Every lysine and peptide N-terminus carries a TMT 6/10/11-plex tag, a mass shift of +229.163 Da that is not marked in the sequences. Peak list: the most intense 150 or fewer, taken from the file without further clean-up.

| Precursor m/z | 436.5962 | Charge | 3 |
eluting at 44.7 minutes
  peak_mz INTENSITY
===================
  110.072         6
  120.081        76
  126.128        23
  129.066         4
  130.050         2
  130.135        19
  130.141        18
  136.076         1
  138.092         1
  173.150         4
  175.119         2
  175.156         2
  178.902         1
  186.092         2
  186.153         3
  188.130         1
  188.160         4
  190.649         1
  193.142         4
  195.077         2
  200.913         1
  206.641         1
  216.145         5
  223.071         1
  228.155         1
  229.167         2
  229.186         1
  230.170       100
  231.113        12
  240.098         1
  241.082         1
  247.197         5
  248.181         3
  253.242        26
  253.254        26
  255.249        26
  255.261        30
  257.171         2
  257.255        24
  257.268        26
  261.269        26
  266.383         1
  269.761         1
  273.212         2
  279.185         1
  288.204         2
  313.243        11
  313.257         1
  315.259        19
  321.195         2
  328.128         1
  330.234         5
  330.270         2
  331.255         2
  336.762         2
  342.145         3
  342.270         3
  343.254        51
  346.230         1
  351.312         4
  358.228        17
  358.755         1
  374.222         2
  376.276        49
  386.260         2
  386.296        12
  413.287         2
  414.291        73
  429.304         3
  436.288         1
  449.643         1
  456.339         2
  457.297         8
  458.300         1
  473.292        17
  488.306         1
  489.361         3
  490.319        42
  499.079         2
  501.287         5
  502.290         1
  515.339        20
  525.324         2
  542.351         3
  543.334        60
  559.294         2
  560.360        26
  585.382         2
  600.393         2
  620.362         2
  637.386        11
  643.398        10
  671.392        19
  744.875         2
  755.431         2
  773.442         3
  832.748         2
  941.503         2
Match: IAEQFNK
Conf.: tentative
Competing matches: LAEQFNK - tentative
Fragment matches (first sequence): 120.081: immonium F | 126.128: reporter | 130.135: reporter | 130.141: reporter | 230.170: intact tag | 315.259: a1 | 343.254: b1 | 376.276: y1 | 386.296: a2 | 414.291: b2 | 473.292: y2-NH3 | 490.319: y2 | 515.339: a3 | 525.324: b3-H2O | 543.334: b3 | 620.362: y3-NH3 | 637.386: y3 | 643.398: a4 | 671.392: b4

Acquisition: This sample is of Lathyrus oleraceus subsp. oleraceus origin. Conditions of this sample: material: seed protein isolate. The protein sample was treated with trypsin for digestion. For these measurements the instrument was Q Exactive.